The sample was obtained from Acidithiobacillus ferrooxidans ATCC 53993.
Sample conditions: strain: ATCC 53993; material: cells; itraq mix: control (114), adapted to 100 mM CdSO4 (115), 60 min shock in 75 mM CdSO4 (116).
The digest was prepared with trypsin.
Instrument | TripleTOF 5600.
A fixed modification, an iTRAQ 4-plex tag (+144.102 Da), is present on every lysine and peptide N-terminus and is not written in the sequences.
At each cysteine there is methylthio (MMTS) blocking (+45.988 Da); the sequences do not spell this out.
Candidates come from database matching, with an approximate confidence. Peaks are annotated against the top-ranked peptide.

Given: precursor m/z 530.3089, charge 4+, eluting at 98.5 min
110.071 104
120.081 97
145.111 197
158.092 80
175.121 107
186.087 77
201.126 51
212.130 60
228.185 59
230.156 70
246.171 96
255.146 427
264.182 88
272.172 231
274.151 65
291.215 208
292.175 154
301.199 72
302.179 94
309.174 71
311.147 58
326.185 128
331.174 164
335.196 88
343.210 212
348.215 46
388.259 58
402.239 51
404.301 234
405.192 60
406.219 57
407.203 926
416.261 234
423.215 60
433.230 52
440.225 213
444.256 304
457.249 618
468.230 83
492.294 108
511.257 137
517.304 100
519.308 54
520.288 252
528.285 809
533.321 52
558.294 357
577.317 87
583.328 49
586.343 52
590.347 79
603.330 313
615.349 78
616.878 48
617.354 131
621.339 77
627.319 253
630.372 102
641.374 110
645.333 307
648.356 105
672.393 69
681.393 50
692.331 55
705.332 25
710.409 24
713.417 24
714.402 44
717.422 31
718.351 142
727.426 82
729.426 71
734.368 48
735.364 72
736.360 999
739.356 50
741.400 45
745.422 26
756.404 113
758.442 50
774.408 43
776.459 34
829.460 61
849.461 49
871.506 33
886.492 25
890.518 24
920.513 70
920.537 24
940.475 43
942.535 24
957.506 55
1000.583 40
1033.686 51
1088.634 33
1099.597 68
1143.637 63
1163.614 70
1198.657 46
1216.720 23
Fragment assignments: tag ion 145.11, b1+ 274.15, y1+ 291.22, b2+ 331.17, y2+ 404.30, a3+ 416.26, b3+ 444.26, b4+ 558.29, y8++ 616.88, b5-H2O+ 627.32, b5+ 645.33, y4+ 648.36, y9-NH3++ 672.39, b11-NH3++ 727.43, b6-NH3+ 741.40, y12-NH3++ 829.46, b13-NH3++ 849.46, b7+ 886.49, b8-NH3+ 940.48, b8+ 957.51, b10+ 1198.66
First choice: EGINSIQAQLKEDIK 99%
Calculated mass: 2117.2058 Da
Share of listed intensity explained: 23%
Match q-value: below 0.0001
Source protein: Uncharacterized protein (DN052_02650, A0A2W1K5H1)
Precursor neutral mass: 2117.206 Da